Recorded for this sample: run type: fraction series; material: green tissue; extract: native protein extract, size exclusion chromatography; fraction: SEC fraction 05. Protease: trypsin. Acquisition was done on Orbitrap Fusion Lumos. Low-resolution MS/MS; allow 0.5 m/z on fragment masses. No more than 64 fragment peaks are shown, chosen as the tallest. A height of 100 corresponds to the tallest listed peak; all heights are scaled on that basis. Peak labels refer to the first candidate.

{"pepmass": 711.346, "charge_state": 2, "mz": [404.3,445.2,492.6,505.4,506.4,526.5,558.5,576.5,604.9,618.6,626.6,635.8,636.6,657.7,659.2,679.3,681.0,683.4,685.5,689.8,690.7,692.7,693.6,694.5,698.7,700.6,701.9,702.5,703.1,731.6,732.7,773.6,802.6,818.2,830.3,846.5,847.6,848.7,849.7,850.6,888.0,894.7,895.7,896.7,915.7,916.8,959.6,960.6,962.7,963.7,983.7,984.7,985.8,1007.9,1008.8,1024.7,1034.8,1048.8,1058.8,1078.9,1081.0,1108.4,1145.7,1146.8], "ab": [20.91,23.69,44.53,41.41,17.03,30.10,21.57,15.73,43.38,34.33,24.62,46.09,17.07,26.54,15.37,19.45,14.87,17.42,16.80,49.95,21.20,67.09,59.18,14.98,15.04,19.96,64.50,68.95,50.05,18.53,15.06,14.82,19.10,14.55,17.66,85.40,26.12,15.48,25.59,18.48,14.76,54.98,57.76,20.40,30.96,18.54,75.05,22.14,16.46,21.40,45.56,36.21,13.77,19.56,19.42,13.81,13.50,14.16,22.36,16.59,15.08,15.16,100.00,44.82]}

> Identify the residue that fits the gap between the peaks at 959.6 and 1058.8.
The gap amounts to 99.2; the matching residue is valine (V) at residue mass 99.1.

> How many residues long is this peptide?
A total of 11 residues.

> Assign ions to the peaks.
1145.7: y9; 846.5: y6; 959.6: y7; 702.5: precursor-H2O 2+; 847.6: y6 isotope; 1058.8: y8; 960.6: y7 isotope; 558.5: b5-H2O; 683.4: y5; 576.5: b5

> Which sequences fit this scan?
1) YLSVLYDYEEK (99%)

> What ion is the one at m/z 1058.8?
The peak at m/z 1058.8 belongs to y8, i.e. the last 8 residues (VLYDYEEK), charge 1+.